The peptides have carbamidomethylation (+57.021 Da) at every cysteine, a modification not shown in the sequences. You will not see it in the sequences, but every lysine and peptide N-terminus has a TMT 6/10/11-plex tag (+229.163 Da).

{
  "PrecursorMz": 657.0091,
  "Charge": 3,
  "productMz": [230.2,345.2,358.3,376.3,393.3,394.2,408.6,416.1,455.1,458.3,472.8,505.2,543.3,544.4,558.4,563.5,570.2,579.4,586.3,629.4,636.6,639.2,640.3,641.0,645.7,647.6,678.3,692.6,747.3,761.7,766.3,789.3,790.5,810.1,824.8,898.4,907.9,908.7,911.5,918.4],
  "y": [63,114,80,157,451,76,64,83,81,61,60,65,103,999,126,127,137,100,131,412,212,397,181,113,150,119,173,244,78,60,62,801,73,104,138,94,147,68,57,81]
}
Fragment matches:
m/z 393.3: y(3)+
m/z 579.4: y(5)+
m/z 345.2: b(1)+
m/z 544.4: b(4)+
m/z 408.6: b(6)++
m/z 639.2: b(9)++
m/z 789.3: b(12)++
m/z 824.8: b(13)++
m/z 898.4: b(14)++
m/z 376.3: y(3)-NH3+
m/z 911.5: b(7)-NH3+
m/z 394.2: y(3)+ M+1
Best hit: DAGADRIWYIADAFR
Probability correct: 0.99
Theoretical neutral mass: 1968.0057 Da | Precursor error: -0.1 ppm | Intensity explained: 50% | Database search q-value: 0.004 | Protein's organism: Escherichia coli | Precursor neutral mass: 1968.005 Da

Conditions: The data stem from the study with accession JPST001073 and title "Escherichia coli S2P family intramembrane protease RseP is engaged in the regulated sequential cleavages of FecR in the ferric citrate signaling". The biological material was derived from Escherichia coli. The study searched for new substrates and physiological roles of the E. coli intramembrane protease RseP. Membrane fractions from a ΔrseA ΔrseP strain expressing wild-type RseP or the proteolytically inactive RseP(E23Q) (three biological replicates each) were compared by TMT 6-plex quantitative proteomics. Experimental condition: strain: K-12 ΔrseA ΔrseP (KK377); material: cells; extract: membrane fraction; medium: L broth with 0.4% glucose, 1 mM IPTG, 1 mM cAMP; time: mid-log phase; method: TMT 6-plex, SPS-MS3, Orbitrap Fusion Lumos, CID ion trap MS2; tmt channels: RseP wild type and RseP(E23Q) mutant, 3 replicates each. The proteins had been digested by trypsin. The fragment scans are low resolution (about ±0.5 m/z).